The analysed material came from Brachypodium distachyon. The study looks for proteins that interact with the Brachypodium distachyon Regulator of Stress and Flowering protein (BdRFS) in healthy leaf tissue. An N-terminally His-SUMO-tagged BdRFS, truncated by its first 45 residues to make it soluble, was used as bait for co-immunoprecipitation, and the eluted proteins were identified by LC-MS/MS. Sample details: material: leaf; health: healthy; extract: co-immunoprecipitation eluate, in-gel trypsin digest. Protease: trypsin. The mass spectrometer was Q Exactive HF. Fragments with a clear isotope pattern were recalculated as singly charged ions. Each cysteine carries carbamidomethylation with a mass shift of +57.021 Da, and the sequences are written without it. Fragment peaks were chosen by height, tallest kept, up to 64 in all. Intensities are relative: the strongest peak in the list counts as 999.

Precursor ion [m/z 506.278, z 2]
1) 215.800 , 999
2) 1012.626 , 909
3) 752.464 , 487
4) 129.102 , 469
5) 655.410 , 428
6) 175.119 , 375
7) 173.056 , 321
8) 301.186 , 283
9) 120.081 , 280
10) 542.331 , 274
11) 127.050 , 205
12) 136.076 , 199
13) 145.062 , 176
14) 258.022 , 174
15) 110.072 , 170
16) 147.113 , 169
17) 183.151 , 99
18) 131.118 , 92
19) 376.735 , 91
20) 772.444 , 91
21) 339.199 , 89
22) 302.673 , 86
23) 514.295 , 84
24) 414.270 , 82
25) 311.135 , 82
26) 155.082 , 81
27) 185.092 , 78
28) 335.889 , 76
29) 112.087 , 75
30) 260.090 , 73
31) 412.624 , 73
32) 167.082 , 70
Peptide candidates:
- GDSPLQLGPK - 0.99
Mods: none
Elemental formula: C44H74N12O15
Bonds covered: 7 of 9
From protein: MPBQ/MBSQ family SAM-binding methyltransferase profile domain-containing protein (LOC100837610, I1IGE7)
Protein positions: 294-303
Measured neutral mass: 1010.541 Da
Order taken from the database: G1-D2, G8-P9
Ions assigned:
1) 215.800 , 999 [?]
2) 1012.626 , 909 [?]
3) 752.464 , 487 [y7]
4) 129.102 , 469 [y1-H2O]
5) 655.410 , 428 [y6]
6) 175.119 , 375 [?]
7) 173.056 , 321 [b2]
8) 301.186 , 283 [y3]
9) 120.081 , 280 [?]
10) 542.331 , 274 [y5]
11) 127.050 , 205 [?]
12) 136.076 , 199 [?]
13) 145.062 , 176 [a2]
14) 258.022 , 174 [?]
15) 110.072 , 170 [?]
16) 147.113 , 169 [y1]
17) 183.151 , 99 [?]
18) 131.118 , 92 [?]
19) 376.735 , 91 [y7 2+]
20) 772.444 , 91 [?]
21) 339.199 , 89 [internal-PLQ]
22) 302.673 , 86 [?]
23) 514.295 , 84 [?]
24) 414.270 , 82 [y4]
25) 311.135 , 82 [?]
26) 155.082 , 81 [?]
27) 185.092 , 78 [?]
28) 335.889 , 76 [?]
29) 112.087 , 75 [?]
30) 260.090 , 73 [b3]
31) 412.624 , 73 [?]
32) 167.082 , 70 [?]